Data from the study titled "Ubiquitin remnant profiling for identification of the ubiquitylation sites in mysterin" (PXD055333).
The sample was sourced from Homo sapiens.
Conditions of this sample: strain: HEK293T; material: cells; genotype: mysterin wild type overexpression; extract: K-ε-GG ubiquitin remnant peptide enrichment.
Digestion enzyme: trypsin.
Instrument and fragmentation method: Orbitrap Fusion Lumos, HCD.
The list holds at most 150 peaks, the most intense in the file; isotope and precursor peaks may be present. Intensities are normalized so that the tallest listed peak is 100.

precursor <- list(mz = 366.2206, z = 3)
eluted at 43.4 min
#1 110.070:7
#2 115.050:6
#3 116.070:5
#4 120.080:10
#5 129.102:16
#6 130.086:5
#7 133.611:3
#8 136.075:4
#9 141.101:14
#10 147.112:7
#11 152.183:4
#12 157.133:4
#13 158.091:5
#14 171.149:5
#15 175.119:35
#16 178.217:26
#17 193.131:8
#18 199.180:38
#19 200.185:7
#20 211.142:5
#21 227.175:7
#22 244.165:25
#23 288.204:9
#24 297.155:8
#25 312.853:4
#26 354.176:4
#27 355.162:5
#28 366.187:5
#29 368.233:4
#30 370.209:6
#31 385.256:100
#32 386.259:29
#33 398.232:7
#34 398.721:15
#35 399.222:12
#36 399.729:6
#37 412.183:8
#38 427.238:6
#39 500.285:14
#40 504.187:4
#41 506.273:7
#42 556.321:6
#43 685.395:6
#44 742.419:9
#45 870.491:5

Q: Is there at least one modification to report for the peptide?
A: Yes, report a diglycine remnant of ubiquitin on K4.

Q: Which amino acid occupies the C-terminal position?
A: Arginine, written R.

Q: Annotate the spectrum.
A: y1 +R 175.12, y2 +L 288.20, y3 +P 385.26, y3^2+ 193.13, y4 +D 500.29, y5 +K[+114.0429] 742.42, y6 +Q 870.49, b2 +II 227.18, y1-17 158.09, y3-17 368.23, y6-17^2+ 427.24, a2 199.18, internal PL 211.14, a2 13C 200.19, y3 13C 386.26

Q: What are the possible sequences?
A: IIQK[+114.0429]DPLR [0.99]

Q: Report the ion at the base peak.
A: Ion: y3. m/z: 385.256. Corresponds to the last 3 residues (PLR), charge 1+.

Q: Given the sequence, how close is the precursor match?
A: Compared with the calculated m/z (366.2206), the error amounts to -0.1 ppm.

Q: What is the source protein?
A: Long-chain fatty acid transport protein 4 (SLC27A4, Q6P1M0), residues 451 to 458.

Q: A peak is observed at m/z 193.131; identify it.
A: The m/z 193.131 peak is y3^2+, meaning the last 3 residues (PLR), charge 2+.